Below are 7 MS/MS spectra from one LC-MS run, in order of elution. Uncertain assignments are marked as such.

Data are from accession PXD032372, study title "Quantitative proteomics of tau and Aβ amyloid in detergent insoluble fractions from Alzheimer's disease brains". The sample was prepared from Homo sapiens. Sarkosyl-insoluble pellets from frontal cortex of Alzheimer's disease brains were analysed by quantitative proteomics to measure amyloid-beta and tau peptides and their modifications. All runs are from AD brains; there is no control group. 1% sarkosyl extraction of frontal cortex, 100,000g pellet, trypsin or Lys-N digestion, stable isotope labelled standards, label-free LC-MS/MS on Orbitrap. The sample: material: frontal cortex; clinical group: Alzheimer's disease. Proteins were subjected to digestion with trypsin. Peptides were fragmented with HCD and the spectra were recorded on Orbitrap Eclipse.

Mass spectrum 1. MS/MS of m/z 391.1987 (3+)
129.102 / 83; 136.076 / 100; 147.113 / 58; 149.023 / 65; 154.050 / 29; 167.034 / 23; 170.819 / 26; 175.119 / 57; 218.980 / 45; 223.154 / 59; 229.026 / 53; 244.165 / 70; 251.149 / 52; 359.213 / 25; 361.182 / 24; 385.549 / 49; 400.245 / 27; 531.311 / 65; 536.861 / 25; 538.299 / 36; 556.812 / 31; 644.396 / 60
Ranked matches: no peptide assigned
Observed mass: 1170.574 Da

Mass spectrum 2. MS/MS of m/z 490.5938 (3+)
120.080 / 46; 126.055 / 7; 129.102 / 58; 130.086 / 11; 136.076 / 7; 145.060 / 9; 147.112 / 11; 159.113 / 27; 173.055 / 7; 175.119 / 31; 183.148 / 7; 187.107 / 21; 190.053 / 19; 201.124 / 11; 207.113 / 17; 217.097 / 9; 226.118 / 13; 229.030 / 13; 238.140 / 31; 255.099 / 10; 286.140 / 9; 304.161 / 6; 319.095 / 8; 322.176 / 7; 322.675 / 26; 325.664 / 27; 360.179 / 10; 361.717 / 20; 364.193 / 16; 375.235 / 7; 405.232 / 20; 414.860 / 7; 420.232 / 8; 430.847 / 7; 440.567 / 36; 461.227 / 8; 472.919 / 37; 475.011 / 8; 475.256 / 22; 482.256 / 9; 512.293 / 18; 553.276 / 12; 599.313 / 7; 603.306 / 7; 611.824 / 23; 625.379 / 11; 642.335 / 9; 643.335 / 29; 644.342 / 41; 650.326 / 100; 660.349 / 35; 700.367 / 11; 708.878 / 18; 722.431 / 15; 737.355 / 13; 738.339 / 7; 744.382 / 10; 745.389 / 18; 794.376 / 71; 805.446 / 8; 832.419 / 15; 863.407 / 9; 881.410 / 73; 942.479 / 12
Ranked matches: no peptide assigned
Observed mass: 1468.760 Da
Some peaks fit a peptide that may have been co-isolated: VSGSPSSGFR, 2+, precursor 490.74. Ions: 175.12 y1; 187.11 b2; 553.28 y5; 650.33 y6; 737.36 y7; 794.38 y8; 881.41 y9

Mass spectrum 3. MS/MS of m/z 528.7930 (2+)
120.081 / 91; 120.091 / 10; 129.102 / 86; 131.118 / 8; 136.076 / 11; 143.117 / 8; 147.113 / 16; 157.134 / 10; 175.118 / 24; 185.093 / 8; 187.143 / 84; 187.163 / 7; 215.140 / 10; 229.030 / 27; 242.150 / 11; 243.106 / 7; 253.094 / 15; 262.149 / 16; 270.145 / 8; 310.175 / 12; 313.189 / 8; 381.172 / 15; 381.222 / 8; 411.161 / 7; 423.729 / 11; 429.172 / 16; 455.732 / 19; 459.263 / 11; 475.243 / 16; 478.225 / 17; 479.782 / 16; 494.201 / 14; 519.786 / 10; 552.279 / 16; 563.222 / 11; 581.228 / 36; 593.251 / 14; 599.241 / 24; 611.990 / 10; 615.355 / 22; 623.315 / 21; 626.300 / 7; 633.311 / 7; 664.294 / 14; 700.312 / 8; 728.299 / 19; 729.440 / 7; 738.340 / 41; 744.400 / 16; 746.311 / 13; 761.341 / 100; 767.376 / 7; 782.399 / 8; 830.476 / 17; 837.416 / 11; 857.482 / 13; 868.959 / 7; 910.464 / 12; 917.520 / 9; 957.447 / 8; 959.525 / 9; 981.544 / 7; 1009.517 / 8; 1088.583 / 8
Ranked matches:
#1 QAIEGVGNLR: more likely than not
Observed mass: 1055.571 Da
Marked peaks:
120.081 / 91 = ?; 120.091 / 10 = ?; 129.102 / 86 = ?; 131.118 / 8 = ?; 136.076 / 11 = ?; 143.117 / 8 = ?; 147.113 / 16 = ?; 157.134 / 10 = ?; 175.118 / 24 = y1; 185.093 / 8 = ?; 187.143 / 84 = ?; 187.163 / 7 = ?; 215.140 / 10 = ?; 229.030 / 27 = ?; 242.150 / 11 = ?; 243.106 / 7 = ?; 253.094 / 15 = ?; 262.149 / 16 = ?; 270.145 / 8 = ?; 310.175 / 12 = ?; 313.189 / 8 = b3; 381.172 / 15 = ?; 381.222 / 8 = ?; 411.161 / 7 = ?; 423.729 / 11 = ?; 429.172 / 16 = ?; 455.732 / 19 = ?; 459.263 / 11 = y4; 475.243 / 16 = ?; 478.225 / 17 = ?; 479.782 / 16 = ?; 494.201 / 14 = ?; 519.786 / 10 = p-H2O^2; 552.279 / 16 = ?; 563.222 / 11 = ?; 581.228 / 36 = ?; 593.251 / 14 = ?; 599.241 / 24 = ?; 611.990 / 10 = ?; 615.355 / 22 = y6; 623.315 / 21 = ?; 626.300 / 7 = ?; 633.311 / 7 = ?; 664.294 / 14 = ?; 700.312 / 8 = ?; 728.299 / 19 = ?; 729.440 / 7 = ?; 738.340 / 41 = ?; 744.400 / 16 = y7; 746.311 / 13 = ?; 761.341 / 100 = ?; 767.376 / 7 = ?; 782.399 / 8 = ?; 830.476 / 17 = ?; 837.416 / 11 = ?; 857.482 / 13 = y8; 868.959 / 7 = ?; 910.464 / 12 = ?; 917.520 / 9 = ?; 957.447 / 8 = ?; 959.525 / 9 = ?; 981.544 / 7 = ?; 1009.517 / 8 = ?; 1088.583 / 8 = ?

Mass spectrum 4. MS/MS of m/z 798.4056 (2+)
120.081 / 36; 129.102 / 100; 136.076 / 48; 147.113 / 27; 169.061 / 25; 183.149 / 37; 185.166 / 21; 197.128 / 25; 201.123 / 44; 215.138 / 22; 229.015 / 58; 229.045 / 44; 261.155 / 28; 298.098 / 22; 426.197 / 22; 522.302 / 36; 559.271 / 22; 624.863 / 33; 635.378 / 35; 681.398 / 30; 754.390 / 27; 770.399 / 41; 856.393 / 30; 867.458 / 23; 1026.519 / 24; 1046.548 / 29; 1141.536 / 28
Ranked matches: not identified
Observed mass: 1594.797 Da

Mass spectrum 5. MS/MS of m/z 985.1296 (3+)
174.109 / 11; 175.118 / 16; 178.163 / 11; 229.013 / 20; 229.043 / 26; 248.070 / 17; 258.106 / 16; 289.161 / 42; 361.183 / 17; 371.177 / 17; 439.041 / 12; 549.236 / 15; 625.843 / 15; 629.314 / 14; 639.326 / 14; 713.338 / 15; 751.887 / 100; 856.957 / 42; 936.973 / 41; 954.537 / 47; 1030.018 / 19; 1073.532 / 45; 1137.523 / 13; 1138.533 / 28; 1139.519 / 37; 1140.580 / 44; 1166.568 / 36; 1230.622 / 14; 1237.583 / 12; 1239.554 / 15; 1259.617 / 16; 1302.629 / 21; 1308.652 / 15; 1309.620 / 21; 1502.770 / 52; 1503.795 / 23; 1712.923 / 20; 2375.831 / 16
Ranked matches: no reliable match
Observed mass: 2952.367 Da

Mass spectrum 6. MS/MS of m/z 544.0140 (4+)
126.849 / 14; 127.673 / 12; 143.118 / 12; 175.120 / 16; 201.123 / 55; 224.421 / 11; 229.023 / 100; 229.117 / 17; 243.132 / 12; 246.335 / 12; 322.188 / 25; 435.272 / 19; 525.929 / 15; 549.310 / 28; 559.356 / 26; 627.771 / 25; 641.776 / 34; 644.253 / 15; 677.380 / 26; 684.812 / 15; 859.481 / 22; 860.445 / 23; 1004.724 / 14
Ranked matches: no peptide assigned
Observed mass: 2172.027 Da

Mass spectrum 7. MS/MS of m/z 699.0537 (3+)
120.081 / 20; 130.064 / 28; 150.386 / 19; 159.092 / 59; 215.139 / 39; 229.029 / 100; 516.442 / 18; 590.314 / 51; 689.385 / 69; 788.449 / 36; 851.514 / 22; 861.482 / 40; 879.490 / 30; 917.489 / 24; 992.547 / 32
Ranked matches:
#1 ELSVLHSLLWEVVSQLDK: highly likely
Calculated mass: 2094.1361 Da; Share of listed intensity explained: 59%; Protein: Ras GTPase-activating protein nGAP (RASAL2, Q9UJF2); Observed mass: 2094.139 Da; Stretches of unproven order: E1-L8, L9-W10, S14-K18
Marked peaks:
120.081 / 20 = ?; 130.064 / 28 = ?; 150.386 / 19 = ?; 159.092 / 59 = immonium W; 215.139 / 39 = a2; 229.029 / 100 = ?; 516.442 / 18 = ?; 590.314 / 51 = y5; 689.385 / 69 = y6; 788.449 / 36 = y7; 851.514 / 22 = ?; 861.482 / 40 = b8-H2O; 879.490 / 30 = b8; 917.489 / 24 = y8; 992.547 / 32 = ?